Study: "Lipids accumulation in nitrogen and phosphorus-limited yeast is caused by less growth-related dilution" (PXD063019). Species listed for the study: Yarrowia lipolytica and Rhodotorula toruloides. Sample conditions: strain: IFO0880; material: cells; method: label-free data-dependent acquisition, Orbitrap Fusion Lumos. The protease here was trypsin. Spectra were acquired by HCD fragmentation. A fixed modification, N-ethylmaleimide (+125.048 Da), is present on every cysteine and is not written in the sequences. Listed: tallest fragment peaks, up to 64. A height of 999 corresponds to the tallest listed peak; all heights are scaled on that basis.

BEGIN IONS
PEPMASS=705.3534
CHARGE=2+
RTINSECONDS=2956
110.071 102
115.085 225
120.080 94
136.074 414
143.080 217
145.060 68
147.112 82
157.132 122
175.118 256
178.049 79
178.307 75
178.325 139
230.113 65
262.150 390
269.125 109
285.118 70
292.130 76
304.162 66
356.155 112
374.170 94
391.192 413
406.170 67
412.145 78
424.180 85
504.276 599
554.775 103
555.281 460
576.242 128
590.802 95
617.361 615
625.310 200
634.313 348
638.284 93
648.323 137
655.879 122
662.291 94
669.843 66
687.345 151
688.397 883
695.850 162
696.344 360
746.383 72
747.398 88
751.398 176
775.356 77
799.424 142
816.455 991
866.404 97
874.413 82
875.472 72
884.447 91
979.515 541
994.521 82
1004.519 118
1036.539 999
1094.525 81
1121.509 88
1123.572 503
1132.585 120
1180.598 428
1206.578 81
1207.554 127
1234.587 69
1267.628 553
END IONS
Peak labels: 175.12 (y1+ +R), 262.15 (y2+ +S), 391.19 (y3+ +E), 504.28 (y4+ +L), 617.36 (y5+ +L), 688.40 (y6+ +A), 816.46 (y7+ +Q), 979.52 (y8+ +Y), 1036.54 (y9+ +G), 1123.57 (y10+ +S), 1180.60 (y11+ +G), 590.80 (y11++), 1267.63 (y12+ +S), 634.31 (y12++), 669.84 (y13++ +A), 143.08 (b2+ +AA), 230.11 (b3+ +S), 374.17 (b5+ +GS), 799.42 (y7-NH3+), 625.31 (y12-H2O++), 269.13 (b4-H2O+), 356.16 (b5-H2O+), 576.24 (b7-H2O+), 115.09 (a2+), 696.34 (parent-H2O++), 145.06 (internal SG), 292.13 (internal YQ), 136.07 (Y immonium)
Candidate: AASGSGYQALLESR
How sure: 99%
Elemental formula: C59H96N18O22
Precursor mass error: -1.7 ppm
Intensity explained: 72%
Backbone bonds with an ion: 13 of 13
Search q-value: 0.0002
Observed mass: 1408.692 Da
Residues whose order the peaks leave open: none